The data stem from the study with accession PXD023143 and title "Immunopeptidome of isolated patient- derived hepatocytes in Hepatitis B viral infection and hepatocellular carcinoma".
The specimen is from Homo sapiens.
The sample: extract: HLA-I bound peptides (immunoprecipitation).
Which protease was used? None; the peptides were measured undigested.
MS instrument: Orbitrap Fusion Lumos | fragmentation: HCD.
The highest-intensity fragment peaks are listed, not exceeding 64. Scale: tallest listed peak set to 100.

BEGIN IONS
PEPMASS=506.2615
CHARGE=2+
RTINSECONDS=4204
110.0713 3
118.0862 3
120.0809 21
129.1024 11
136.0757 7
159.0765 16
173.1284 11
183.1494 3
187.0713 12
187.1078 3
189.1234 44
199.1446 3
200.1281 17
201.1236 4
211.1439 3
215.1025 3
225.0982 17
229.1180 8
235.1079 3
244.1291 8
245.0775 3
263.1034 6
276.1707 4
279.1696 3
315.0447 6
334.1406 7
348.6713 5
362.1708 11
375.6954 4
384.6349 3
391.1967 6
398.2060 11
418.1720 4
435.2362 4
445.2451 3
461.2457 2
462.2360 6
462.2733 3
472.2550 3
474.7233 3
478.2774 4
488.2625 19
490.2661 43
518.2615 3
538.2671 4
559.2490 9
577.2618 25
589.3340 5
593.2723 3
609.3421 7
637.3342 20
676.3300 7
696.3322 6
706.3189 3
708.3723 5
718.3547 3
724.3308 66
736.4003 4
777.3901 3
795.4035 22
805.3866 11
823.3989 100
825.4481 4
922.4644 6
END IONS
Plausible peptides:
* DAFKDFVVA: 0.99
Molecular formula: C48H70N10O14
Calculated mass: 1010.5073 Da
Mass error: +1.1 ppm
Matched intensity: 66%
Cleavages seen: 7 of 8
Species: Homo sapiens
Residues the ladder does not order: D1-A2
Identified fragments:
120.0809,imm(F)
159.0765,a2
187.0713,b2
189.1234,y2
199.1446,internal VV
235.1079,internal DF-CO
244.1291,internal KD
263.1034,internal DF
276.1707,internal FK
334.1406,b3
362.1708,internal DFV
391.1967,internal FKD
462.2360,b4
490.2661,internal KDFV
538.2671,internal FKDF
559.2490,b5-H2O
577.2618,b5
696.3322,a6
706.3189,b6-H2O
724.3308,b6
795.4035,a7
805.3866,b7-H2O
823.3989,b7
825.4481,y7
922.4644,b8